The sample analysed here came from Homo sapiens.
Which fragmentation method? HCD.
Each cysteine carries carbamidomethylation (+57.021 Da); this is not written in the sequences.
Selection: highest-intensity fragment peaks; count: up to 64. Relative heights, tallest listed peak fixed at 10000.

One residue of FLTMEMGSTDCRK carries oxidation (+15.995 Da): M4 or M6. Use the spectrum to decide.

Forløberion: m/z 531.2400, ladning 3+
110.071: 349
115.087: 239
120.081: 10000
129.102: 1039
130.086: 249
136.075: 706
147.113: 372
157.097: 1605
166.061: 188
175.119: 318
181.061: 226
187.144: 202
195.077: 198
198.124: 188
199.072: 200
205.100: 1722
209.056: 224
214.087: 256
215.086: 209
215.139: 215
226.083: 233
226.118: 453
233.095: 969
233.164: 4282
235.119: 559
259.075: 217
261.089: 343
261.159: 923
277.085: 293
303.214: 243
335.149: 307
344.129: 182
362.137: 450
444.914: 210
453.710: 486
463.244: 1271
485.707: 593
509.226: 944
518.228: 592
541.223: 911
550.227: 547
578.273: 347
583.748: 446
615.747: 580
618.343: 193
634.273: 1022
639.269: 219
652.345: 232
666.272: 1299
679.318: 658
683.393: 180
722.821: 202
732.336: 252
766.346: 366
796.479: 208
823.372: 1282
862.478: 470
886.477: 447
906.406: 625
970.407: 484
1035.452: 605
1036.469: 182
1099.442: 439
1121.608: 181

M6 is the modified position, so the peptide reads FLTMEM[Oxidation]GSTDCRK. Ion(s) y8(2+) at 485.707, y9(2+) at 550.227 and y8 at 970.407: match for M6, no match for M4.

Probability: 90%
Assignments:
147.113  y1
303.214  y2
463.244  y3
578.273  y4
679.318  y5
766.346  y6
823.372  y7
970.407  y8
485.707  y8(2+)
1099.442  y9
550.227  y9(2+)
615.747  y10(2+)
666.272  y11(2+)
722.821  y12(2+)
261.159  b2
129.102  y1-H2O
130.086  y1-NH3
906.406  y8-CH4SO
453.710  y8-CH4SO(2+)
1035.452  y9-CH4SO
518.228  y9-CH4SO(2+)
541.223  y9-H2O(2+)
583.748  y10-CH4SO(2+)
634.273  y11-CH4SO(2+)
233.164  a2
187.144  int LT-CO
205.100  int TM-CO
215.086  int TM-H2O
215.139  int LT
233.095  int TM
259.075  int EM[Oxidation]-H2O
261.089  int ME
277.085  int EM[Oxidation]
344.129  int TME-H2O
362.137  int TME
120.081  imm F